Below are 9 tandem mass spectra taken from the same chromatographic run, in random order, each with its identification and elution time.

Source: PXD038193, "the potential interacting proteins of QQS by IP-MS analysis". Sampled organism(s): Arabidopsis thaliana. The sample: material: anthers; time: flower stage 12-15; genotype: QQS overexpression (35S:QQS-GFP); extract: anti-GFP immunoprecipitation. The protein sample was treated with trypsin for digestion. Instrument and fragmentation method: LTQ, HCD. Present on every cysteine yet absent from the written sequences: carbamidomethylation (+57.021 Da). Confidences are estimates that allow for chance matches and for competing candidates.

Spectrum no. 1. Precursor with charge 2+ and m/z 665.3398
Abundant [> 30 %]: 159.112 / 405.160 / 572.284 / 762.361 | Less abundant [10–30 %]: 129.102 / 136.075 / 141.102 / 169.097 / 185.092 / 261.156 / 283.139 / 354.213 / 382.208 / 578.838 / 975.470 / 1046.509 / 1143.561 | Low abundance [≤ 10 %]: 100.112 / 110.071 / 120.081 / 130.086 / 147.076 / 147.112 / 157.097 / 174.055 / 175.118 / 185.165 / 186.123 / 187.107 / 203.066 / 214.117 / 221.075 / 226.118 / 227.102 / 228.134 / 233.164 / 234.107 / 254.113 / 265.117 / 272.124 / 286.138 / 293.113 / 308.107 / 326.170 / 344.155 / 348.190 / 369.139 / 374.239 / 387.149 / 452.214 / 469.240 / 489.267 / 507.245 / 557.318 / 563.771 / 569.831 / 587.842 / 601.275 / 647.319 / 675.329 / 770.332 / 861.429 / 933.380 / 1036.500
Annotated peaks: y1 (147.112), y2 (261.156), y3 (374.239), y4 (489.267), y6 (675.329), y7 (762.361), y8 (861.429), y9 (975.470), y10 (1046.509), y11 (1143.561), y11²⁺ (572.284), b2 (187.107), b5 (469.240), y1-H2O (129.102), y1-NH3 (130.086), y11-NH3²⁺ (563.771), b2-H2O (169.097), b5-NH3 (452.214), a2 (159.112), int. NV-CO (186.123), int. NV (214.117), int. IN (228.134), int. PAN (283.139), int. VPAN (382.208)
Candidates, best first:
1) SVPANVSGEDINK, 90%
Retention time: 15.2 min

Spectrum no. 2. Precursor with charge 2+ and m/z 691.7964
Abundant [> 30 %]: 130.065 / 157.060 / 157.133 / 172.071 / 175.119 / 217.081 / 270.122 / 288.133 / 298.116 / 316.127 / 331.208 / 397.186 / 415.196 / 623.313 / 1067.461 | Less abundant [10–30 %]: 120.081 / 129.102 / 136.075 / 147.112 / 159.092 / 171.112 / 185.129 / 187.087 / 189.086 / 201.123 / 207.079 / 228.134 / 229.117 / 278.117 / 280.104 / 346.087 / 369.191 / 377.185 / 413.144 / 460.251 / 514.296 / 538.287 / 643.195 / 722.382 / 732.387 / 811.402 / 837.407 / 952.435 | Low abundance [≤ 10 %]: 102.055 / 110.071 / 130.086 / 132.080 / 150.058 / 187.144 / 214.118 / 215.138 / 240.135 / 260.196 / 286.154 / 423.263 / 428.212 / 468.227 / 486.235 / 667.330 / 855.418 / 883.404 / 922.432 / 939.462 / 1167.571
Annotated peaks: y1 (175.119), y3 (331.208), y4 (460.251), y5 (623.313), y6 (722.382), y7 (837.407), y8 (952.435), y9 (1067.461), b2 (316.127), b2-H2O (298.116), b3-H2O (413.144), b5-H2O (643.195), a1 (102.055), a2 (288.133), int. DDD (346.087), Y immonium (136.075), W immonium (159.092)
Candidates, best first:
1) EWDDDVYEGVR, 99%
Retention time: 30.2 min

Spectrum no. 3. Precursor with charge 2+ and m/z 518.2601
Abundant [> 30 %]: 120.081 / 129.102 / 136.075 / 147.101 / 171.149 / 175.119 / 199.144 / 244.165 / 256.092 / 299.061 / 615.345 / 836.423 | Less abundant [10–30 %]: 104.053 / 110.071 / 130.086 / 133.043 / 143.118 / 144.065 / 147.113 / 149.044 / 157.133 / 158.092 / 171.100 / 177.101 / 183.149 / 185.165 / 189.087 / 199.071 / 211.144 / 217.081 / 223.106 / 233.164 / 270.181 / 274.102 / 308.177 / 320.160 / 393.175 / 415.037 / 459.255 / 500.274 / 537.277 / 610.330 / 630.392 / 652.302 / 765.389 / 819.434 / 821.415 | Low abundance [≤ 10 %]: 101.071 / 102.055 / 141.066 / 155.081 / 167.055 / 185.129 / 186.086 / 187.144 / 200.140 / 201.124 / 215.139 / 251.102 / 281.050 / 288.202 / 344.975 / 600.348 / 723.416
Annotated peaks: y1 (175.119), y5 (615.345), y5²⁺ (308.177), y7 (819.434), b2 (217.081), b3 (274.102), y1-NH3 (158.092), b2-H2O (199.071), b3-H2O (256.092), a2 (189.087), E immonium (102.055), F immonium (120.081)
Candidates, best first:
1) DTGFPLTER, 95%
Looks chimeric with: VVALDQSFR (2+), giving b2 (199.144), b3 (270.181), y4 (537.277), y5 (652.302), y6 (765.389), y7 (836.423)
Retention time: 26.5 min

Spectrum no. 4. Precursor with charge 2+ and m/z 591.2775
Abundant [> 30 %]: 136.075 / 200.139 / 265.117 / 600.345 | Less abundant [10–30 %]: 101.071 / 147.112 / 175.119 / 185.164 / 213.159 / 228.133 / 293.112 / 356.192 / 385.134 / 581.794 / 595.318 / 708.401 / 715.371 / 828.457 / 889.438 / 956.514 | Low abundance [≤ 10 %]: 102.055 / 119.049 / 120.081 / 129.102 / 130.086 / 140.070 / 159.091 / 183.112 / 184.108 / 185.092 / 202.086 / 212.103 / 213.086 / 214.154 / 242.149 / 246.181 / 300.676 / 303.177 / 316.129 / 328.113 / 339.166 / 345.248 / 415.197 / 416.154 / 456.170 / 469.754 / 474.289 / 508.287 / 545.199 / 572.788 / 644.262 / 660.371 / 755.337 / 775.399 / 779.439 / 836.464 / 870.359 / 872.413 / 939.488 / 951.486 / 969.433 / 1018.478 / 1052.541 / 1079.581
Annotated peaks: y1 (147.112), y2 (246.181), y3 (345.248), y4 (474.289), y5 (660.371), y6 (775.399), y7 (889.438), y8 (1018.478), b2 (293.112), y1-H2O (129.102), y1-NH3 (130.086), y7-NH3 (872.413), a2 (265.117), int. WEV (415.197), int. NDW (416.154), int. ENDW (545.199), E immonium (102.055), Y immonium (136.075), W immonium (159.091)
Candidates, best first:
1) YENDWEVVK, 99%
Looks chimeric with: QTDGALSGYIR (2+), giving y1 (175.119), y4 (508.287), y5 (595.318), y6 (708.401), y7 (779.439), y8 (836.464), y9 (951.486)
Retention time: 26.4 min

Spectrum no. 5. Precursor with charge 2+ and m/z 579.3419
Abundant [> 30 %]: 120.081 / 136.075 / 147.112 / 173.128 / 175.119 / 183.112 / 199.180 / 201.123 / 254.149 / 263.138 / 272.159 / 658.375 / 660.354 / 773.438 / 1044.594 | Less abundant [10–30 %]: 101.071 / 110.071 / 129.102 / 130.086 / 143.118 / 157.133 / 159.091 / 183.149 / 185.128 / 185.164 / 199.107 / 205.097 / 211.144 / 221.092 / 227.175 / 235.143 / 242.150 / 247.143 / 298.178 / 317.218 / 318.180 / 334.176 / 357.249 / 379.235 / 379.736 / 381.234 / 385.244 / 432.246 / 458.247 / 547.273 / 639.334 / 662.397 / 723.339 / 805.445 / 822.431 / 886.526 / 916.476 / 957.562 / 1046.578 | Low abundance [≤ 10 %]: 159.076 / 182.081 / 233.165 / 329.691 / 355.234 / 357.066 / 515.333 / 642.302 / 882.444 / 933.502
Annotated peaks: y1 (147.112), y3 (317.218), y4 (432.246), y5 (547.273), y6 (660.354), y7 (773.438), y8 (886.526), y9 (957.562), y10 (1044.594), b2 (201.123), b3 (272.159), b4 (385.244), y1-H2O (129.102), y1-NH3 (130.086), b2-H2O (183.112), b3-H2O (254.149), a2 (173.128), a4 (357.249)
Candidates, best first:
1) ISALLIDDGLK, 99%
Retention time: 42.5 min

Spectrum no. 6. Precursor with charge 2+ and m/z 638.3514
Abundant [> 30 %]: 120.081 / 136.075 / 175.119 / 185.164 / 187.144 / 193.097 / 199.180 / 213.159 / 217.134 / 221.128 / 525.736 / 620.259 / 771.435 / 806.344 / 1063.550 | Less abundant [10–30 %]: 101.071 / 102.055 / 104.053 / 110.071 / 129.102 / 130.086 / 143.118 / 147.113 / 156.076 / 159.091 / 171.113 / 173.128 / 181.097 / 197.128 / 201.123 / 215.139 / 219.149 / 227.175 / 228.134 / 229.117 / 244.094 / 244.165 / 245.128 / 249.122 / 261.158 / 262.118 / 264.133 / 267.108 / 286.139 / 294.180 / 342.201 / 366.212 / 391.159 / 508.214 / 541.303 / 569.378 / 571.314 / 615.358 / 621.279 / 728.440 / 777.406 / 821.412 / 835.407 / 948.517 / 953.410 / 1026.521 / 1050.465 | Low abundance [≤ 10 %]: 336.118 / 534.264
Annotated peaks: y1 (175.119), y5 (615.358), y6 (728.440), y8 (948.517), y9 (1063.550), b2 (213.159), a2 (185.164), int. DGY (336.118), Q immonium (101.071), Y immonium (136.075)
Candidates, best first:
1) LVDGYLQQIAR, 90%
Retention time: 37.8 min

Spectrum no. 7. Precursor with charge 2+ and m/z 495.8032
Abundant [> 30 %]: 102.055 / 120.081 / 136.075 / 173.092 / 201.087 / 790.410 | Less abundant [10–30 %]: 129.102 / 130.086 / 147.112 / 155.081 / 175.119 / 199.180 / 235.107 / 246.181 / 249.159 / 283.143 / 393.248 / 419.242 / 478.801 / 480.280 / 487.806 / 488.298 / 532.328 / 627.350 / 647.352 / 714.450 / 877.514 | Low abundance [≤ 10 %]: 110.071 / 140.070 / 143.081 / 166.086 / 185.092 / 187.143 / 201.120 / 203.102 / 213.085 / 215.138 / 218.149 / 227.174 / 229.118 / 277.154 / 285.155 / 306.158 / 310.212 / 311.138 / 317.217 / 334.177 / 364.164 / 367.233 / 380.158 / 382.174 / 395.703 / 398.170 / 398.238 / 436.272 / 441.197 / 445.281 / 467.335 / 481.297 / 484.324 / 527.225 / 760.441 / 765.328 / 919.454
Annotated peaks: y1 (147.112), y2 (218.149), y3 (317.217), y7 (714.450), y8 (877.514), b2 (277.154), b3 (334.177), y1-H2O (129.102), y1-NH3 (130.086), y2-NH3 (201.120), a2 (249.159), int. GLN (285.155), int. GLNI (398.238), Y immonium (136.075)
Candidates, best first:
1) IYGLNIVAK, 99%
Looks chimeric with: AEYFSFVK (2+), giving b2 (201.087), y2 (246.181), y3 (393.248), y4 (480.280), y5 (627.350), y6 (790.410), y7 (919.454)
Retention time: 37.3 min

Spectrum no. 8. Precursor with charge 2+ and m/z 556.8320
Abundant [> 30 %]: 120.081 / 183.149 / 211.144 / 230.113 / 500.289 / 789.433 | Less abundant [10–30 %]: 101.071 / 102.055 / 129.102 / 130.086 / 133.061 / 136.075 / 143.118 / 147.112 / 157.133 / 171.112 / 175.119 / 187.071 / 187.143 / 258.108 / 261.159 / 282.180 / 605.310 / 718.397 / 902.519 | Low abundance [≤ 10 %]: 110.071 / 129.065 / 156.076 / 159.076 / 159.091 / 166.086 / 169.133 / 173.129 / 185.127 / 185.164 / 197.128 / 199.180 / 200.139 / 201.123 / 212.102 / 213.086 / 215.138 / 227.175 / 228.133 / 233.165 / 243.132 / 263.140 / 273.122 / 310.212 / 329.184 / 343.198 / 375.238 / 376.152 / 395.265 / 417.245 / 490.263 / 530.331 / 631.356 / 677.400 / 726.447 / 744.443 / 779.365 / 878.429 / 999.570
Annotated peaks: y1 (147.112), y5 (605.310), y6 (718.397), y7 (789.433), y8 (902.519), y9 (999.570), y9²⁺ (500.289), b2 (211.144), b4 (395.265), y1-H2O (129.102), y1-NH3 (130.086), a2 (183.149), int. PIA (282.180), E immonium (102.055)
Candidates, best first:
1) LPIAISELEK, 99%
Retention time: 43.1 min

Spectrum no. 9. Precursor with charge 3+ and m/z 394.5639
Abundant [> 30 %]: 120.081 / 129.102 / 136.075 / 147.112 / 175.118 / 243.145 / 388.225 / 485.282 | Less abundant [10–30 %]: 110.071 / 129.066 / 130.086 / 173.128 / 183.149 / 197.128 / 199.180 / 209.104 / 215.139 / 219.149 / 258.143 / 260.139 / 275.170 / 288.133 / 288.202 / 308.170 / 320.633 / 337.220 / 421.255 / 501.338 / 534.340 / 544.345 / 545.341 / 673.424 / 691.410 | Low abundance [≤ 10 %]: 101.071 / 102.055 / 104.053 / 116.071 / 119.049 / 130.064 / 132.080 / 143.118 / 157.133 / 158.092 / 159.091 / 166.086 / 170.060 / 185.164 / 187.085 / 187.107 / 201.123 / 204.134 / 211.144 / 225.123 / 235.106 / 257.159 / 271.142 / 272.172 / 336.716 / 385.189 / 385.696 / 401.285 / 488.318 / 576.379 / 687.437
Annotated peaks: y1 (175.118), y4 (388.225), y5 (485.282), y5²⁺ (243.145), b2 (209.104), b3 (308.170), b4 (421.255), b5 (534.340), y1-NH3 (158.092), y2-NH3 (257.159), H immonium (110.071), Y immonium (136.075)
Candidates, best first:
1) AHVLLYPGGVR, 99%
Retention time: 25.8 min